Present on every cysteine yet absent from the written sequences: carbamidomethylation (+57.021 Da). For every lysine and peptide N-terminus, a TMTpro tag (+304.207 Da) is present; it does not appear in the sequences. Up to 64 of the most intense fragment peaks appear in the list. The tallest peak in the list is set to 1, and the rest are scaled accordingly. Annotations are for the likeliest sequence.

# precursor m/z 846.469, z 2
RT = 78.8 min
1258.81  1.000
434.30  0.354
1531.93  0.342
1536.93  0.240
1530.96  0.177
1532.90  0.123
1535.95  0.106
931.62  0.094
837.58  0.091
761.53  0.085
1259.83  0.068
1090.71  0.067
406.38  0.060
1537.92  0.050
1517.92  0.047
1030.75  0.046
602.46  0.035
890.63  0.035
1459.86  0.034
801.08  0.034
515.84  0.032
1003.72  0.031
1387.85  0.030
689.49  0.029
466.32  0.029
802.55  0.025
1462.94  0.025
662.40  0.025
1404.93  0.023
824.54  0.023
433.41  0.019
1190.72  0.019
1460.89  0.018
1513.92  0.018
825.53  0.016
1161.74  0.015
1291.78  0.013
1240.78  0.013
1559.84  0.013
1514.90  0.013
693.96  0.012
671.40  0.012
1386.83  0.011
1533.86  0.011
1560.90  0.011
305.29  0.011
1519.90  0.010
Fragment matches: 662.40 (y5+) | 761.53 (y6+) | 890.63 (y7+) | 1003.72 (y8+) | 1090.71 (y9+) | 1258.81 (y11+) | 434.30 (b1+) | 602.46 (b3+) | 689.49 (b4+) | 802.55 (b5+) | 931.62 (b6+) | 1030.75 (b7+) | 1190.72 (b8+) | 1291.78 (b9+) | 1404.93 (b10+) | 1517.92 (b11+) | 1240.78 (y11-H2O+) | 1386.83 (b10-H2O+) | 1387.85 (b10-NH3+) | 406.38 (a1+) | 837.58 (prec-H2O++) | 1259.83 (y11+ 13C)
Candidates, best first:
1. EPASLEVCTLLR (almost certain)
Chemical formula: C67[13C]7H127N17[15N]2O23S
Intensity explained: 61%
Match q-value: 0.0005
Protein: Hypoxanthine phosphoribosyltransferase (hpt, A0A5P2BXM7)
Protein positions: 125-136
Observed mass: 1690.923 Da

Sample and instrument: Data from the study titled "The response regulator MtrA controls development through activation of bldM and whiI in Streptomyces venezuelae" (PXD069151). The material is from Streptomyces venezuelae. Experimental condition: strain: NRRL B-65442; material: mycelium from agar colonies; time: 5 days; mixed channels: wild type and mtrA deletion, each on MYM agar and R2YE agar; genome: NZ_CP018074.1. Proteins were subjected to digestion with trypsin. Spectra from Orbitrap Eclipse, fragmentation method CID. The fragment scans are low resolution (about ±0.5 m/z).